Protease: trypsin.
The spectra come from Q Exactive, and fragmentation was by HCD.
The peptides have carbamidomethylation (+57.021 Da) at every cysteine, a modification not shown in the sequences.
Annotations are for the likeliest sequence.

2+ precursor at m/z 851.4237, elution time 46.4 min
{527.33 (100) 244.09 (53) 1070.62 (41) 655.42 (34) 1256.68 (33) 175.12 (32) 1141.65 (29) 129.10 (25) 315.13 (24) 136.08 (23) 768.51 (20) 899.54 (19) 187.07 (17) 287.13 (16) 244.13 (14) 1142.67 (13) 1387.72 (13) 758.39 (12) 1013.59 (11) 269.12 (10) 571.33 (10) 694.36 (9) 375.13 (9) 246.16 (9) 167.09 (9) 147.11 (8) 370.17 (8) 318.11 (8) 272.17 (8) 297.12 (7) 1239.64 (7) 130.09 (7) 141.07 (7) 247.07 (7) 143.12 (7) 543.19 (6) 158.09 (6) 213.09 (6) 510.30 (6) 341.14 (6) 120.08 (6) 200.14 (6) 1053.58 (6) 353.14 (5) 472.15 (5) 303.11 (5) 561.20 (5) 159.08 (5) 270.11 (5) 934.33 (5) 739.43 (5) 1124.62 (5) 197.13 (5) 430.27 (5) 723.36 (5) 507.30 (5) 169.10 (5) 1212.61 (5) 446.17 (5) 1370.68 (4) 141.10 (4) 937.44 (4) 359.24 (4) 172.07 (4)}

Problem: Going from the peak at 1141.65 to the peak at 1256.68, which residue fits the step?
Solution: Taking the difference yields 115.03, in agreement with aspartate (D), residue mass 115.03.

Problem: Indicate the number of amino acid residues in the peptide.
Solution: 17 residues long.

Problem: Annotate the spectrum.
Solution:
* 175.12 = y_1 +R
* 246.16 = y_2 +A
* 359.24 = y_3 +L
* 430.27 = y_4 +A
* 527.33 = y_5 +P
* 655.42 = y_6 +K
* 768.51 = y_7 +L
* 899.54 = y_8 +M
* 1013.59 = y_9 +N
* 507.30 = y_9^2+
* 1070.62 = y_10 +G
* 1141.65 = y_11 +A
* 571.33 = y_11^2+
* 1256.68 = y_12 +D
* 1387.72 = y_13 +M
* 694.36 = y_13^2+
* 758.39 = y_15^2+ +GA
* 187.07 = b_2 +AD
* 244.09 = b_3 +G
* 315.13 = b_4 +A
* 446.17 = b_5 +M
* 561.20 = b_6 +D
* 934.33 = b_10
* 158.09 = y_1-NH3
* 510.30 = y_5-NH3
* 1053.58 = y_10-NH3
* 1124.62 = y_11-NH3
* 1239.64 = y_12-NH3
* 1370.68 = y_13-NH3
* 297.12 = b_4-H2O
* 543.19 = b_6-H2O
* 159.08 = a_2
* 287.13 = a_4
* 141.10 = internal PA-CO
* 169.10 = internal PA
* 172.07 = internal GN
* 247.07 = internal MD
* 303.11 = internal GNM
* 318.11 = internal AMD
* 375.13 = internal DGAM

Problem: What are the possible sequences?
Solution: ADGAMDAGNMLKPALAR
Est. probability: 0.99

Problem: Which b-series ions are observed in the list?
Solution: b2, b3, b4, b5, b6 and b10.

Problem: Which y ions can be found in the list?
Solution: y1, y2, y3, y4, y5, y6, y7, y8, y9, y10, y11, y12, y13 and y15.

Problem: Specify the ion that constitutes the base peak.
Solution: Ion: y_5. m/z: 527.33. Corresponds to the last 5 residues (PALAR), charge 1+.